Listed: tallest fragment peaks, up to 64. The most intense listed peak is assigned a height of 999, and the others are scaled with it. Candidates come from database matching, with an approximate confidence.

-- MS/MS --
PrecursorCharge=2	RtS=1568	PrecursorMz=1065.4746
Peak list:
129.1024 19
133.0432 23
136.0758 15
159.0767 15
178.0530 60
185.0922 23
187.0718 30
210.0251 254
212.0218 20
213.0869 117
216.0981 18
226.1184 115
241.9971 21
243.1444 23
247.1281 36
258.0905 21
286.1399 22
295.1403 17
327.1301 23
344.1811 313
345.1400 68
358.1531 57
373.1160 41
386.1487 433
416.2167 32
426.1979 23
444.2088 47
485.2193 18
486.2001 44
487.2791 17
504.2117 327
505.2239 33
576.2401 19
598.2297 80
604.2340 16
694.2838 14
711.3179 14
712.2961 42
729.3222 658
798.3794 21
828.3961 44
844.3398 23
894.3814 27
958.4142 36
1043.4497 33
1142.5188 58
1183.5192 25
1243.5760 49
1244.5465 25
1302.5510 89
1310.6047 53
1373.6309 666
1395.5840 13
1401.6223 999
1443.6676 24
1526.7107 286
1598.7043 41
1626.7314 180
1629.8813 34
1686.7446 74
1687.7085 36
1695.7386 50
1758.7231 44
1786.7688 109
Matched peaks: 247.1281 = y2; 344.1811 = y3; 504.2117 = y4; 729.3222 = y6; 828.3961 = y7; 1243.5760 = y10; 1526.7107 = y13; 1686.7446 = y14; 159.0767 = b2; 216.0981 = b3; 345.1400 = b4; 444.2088 = b5; 604.2340 = b6; 1043.4497 = b10; 1142.5188 = b11; 1302.5510 = b12; 1401.6223 = b13; 1626.7314 = b15; 1786.7688 = b16; 486.2001 = y4-H2O; 711.3179 = y6-H2O; 712.2961 = y6-NH3; 327.1301 = b4-H2O; 426.1979 = b5-H2O; 416.2167 = a5; 576.2401 = a6; 1373.6309 = a13; 185.0922 = int(PD-CO); 187.0718 = int(GE); 213.0869 = int(PD); 226.1184 = int(PQ); 258.0905 = int(C[Carbamidomethyl]P); 286.1399 = int(GEV); 373.1160 = int(C[Carbamidomethyl]PD); 386.1487 = int(PQC[Carbamidomethyl]); 485.2193 = int(C[Carbamidomethyl]VPQ); 598.2297 = int(PQC[Carbamidomethyl]PD); 133.0432 = imm(C(cam))
Top hit: SAGEVC[Carbamidomethyl]PADRVC[Carbamidomethyl]VPQC[Carbamidomethyl]PDI
Conf.: firm, 99%
Molecular formula: C86H140N26O31S3; Calculated monoisotopic mass: 2128.9340 Da; Precursor mass error: +0.3 ppm; Share of listed intensity explained: 84%; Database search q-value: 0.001; Protein's organism: Acanthamoeba castellanii; Termini: one end was not made by the enzyme

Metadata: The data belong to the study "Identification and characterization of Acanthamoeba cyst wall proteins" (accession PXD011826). The biological source of the sample is Acanthamoeba castellanii str. Neff. enzyme=trypsin.